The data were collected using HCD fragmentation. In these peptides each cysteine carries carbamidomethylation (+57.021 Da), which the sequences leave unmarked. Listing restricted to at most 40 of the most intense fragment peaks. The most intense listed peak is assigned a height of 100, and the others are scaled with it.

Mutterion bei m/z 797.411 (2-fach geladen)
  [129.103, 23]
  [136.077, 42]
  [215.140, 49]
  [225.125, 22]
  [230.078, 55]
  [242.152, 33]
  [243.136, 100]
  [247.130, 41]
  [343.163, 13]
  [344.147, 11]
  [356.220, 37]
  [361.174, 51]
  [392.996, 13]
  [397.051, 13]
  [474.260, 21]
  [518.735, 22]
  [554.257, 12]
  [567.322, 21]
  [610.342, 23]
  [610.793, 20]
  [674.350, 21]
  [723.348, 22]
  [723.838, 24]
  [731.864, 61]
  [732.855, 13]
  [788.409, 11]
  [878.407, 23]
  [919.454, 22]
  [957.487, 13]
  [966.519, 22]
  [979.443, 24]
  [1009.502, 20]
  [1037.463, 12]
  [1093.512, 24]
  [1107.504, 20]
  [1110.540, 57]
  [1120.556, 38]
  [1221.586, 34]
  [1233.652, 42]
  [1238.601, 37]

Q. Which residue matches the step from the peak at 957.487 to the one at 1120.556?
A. Taking the difference yields 163.069, in agreement with tyrosine (Y), residue mass 163.063.

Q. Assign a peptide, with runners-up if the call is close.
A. ELIQTEKDYLNDL (0.99)

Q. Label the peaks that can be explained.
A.
mz,ion
243.136,b2
731.864,b12^2
1110.540,y9
230.078,internal ND
361.174,y3
215.140,a2
136.077,imm Y
1233.652,b10
247.130,y2
1120.556,b9
1238.601,y10
356.220,b3
1221.586,y10-NH3
242.152,internal IQ
1093.512,y9-NH3
225.125,b2-H2O
723.348,b12-NH3^2
674.350,b11^2
474.260,y4
567.322,b5-H2O
610.793,y10-H2O^2
1009.502,y8
343.163,y3-H2O
957.487,b8
788.409,parent-H2O^2
344.147,y3-NH3

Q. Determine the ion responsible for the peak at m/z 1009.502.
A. m/z 1009.502 represents y8, namely the last 8 residues (EKDYLNDL), charge 1+.

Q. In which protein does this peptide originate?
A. Rho guanine nucleotide exchange factor 38 (ARHGEF38, Q9NXL2), residues 101 to 113.

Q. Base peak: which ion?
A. m/z: 243.136 | Ion: b2 | Description: the first 2 residues (EL), charge 1+

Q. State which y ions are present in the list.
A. y2, y3, y4, y8, y9 and y10.